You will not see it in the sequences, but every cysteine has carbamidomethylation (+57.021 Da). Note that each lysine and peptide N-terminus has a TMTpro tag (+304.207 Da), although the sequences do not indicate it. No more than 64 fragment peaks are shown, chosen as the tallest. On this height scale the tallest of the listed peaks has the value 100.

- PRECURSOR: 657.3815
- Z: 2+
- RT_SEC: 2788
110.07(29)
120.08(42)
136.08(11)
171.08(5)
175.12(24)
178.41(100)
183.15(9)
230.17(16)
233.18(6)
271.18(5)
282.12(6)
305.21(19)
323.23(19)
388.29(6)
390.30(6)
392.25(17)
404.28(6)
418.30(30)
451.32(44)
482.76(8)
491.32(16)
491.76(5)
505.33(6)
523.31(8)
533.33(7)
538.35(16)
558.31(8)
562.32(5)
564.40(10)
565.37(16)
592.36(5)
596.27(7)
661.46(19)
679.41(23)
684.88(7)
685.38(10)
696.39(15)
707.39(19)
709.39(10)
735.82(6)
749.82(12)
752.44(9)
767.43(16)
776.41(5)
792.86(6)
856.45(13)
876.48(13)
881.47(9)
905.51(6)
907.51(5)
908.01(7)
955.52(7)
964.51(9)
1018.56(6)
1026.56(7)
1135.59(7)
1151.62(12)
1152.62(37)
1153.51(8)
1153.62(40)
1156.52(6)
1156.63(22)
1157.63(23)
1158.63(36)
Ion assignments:
175.12 → y_1+ +R
752.44 → y_6+
562.32 → b_2+ +QE
709.39 → b_3+ +F
856.45 → b_4+ +F
955.52 → b_5+ +V
1026.56 → b_6+ +A
271.18 → y_2-NH3+
120.08 → F immonium
305.21 → cleaved tag
Shortlist:
* QEFFVALR (90%)
Monoisotopic mass: 1312.7464 Da
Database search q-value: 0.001
Source protein: Epidermal growth factor receptor substrate 15 (EPS15, P42566)
Protein positions: 71-78
Taxon: Homo sapiens
Order not shown by the fragments: Q1-E2

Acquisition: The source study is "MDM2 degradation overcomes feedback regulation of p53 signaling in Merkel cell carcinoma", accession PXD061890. Material from Homo sapiens was analysed. Protease used: trypsin. MS/MS on Orbitrap Fusion Lumos, fragmentation by HCD.